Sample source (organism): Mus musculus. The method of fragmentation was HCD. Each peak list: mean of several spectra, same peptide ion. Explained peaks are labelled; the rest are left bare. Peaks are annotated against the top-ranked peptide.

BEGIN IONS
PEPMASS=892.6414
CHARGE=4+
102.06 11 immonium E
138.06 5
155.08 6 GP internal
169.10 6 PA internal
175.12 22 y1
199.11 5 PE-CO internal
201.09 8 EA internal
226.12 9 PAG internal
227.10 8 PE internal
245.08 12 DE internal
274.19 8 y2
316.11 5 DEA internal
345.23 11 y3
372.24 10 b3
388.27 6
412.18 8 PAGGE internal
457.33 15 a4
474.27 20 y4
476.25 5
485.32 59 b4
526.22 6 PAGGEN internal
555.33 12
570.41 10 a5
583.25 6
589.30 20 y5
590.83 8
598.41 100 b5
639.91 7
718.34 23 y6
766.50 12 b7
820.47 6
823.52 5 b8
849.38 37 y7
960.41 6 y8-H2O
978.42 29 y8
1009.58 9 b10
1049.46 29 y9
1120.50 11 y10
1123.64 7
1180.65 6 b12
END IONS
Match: [+144.1021]-LGGLLPAGGENGPEATDVS[+79.9663]DEDEAAEMEDEAVR 70% / [+144.1021]-LGGLLPAGGENGPEAT[+79.9663]DVSDEDEAAEMEDEAVR 30%
Protein: 1-phosphatidylinositol 4,5-bisphosphate phosphodiesterase delta-1 (Plcd1, Q8R3B1)
Protein positions: 442-474
Taxon: Mus musculus